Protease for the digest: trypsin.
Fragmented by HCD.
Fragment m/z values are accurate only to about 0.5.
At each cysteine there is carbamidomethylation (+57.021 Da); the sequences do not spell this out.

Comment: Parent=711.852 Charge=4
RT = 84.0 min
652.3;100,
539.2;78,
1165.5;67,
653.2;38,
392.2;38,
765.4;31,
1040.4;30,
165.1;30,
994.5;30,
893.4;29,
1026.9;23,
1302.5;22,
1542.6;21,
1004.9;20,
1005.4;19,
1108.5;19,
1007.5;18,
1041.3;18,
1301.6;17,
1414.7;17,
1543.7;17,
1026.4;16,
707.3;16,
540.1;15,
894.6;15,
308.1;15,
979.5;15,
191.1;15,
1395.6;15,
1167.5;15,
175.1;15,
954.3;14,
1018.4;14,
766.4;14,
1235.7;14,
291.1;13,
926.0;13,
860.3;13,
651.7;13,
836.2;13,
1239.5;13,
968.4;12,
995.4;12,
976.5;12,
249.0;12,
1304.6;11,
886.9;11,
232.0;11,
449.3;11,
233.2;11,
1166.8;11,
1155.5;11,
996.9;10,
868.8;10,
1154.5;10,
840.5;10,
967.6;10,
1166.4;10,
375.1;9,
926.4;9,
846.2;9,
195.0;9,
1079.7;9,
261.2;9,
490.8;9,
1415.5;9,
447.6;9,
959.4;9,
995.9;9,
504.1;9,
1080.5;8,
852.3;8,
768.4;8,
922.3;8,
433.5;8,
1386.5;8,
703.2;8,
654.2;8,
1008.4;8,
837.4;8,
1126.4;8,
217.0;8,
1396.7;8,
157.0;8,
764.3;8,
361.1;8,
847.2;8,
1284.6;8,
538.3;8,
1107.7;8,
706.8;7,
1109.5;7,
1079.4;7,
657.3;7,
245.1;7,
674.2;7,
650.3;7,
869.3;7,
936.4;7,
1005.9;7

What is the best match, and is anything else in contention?
FCADRPFLFFIQHGNTGAILFCGR, 99%

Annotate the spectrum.
y1 +R (175.1); y2 +G (232.0); y3 +C (392.2); y4 +F (539.2); y5 +L (652.3); y6 +I (765.4); y8 +GA (893.4); y9 +T (994.5); y10 +N (1108.5); y11 +G (1165.5); y12 +H (1302.5); y15²⁺ +FIQ (846.2); b2 +FC (308.1); b5 +ADR (650.3); b8 +PFL (1007.5); b9 +F (1154.5); b10 +F (1301.6); b11 +I (1414.7); b12 +Q (1542.6); b13²⁺ +H (840.5); b14²⁺ +G (868.8); b15²⁺ +N (926.0); b17²⁺ +TG (1004.9); b18²⁺ +A (1040.4); y1-H2O (157.0); y3-NH3 (375.1); y13-H2O²⁺ (706.8); b3-H2O (361.1); b17-H2O²⁺ (995.9); a8 (979.5); a9 (1126.4); y12²⁺ or b10²⁺ (651.7); b16-H2O²⁺ or y17-NH3²⁺ (967.6); y4 iso1 (540.1); y5 iso1 (653.2); y6 iso1 (766.4); y8 iso1 (894.6); y9 iso1 (995.4); b8 iso1 (1008.4); y10 iso1 (1109.5); y11 iso1 (1166.4)

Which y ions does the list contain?
y1, y2, y3, y4, y5, y6, y8, y9, y10, y11, y12 and y15.

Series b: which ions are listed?
b2, b5, b8, b9, b10, b11, b12, b13, b14, b15, b17 and b18.